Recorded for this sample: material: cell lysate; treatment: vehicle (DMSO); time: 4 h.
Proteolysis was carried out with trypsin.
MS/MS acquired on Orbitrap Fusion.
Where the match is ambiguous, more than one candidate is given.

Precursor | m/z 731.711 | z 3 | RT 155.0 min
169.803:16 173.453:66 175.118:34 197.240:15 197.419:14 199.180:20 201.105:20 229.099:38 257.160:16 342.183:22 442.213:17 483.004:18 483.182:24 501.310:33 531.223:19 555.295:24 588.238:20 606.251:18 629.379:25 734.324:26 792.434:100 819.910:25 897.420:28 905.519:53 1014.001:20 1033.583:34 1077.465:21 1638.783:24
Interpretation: AAAPMIPFMTEQIYQNIVR (0.45) / AAAPMIPFMTEQIYQNLVR (0.45)
Leucine and isoleucine cannot be told apart here.
Peak annotations (top candidate):
175.118 y(1)
201.105 int PM-CO
229.099 int PM
257.160 y(2)-NH3
342.183 int PMI
442.213 b(5)
501.310 y(4)
555.295 b(6)
629.379 y(5)
792.434 y(6)
819.910 y(13)++
905.519 y(7)
1033.583 y(8)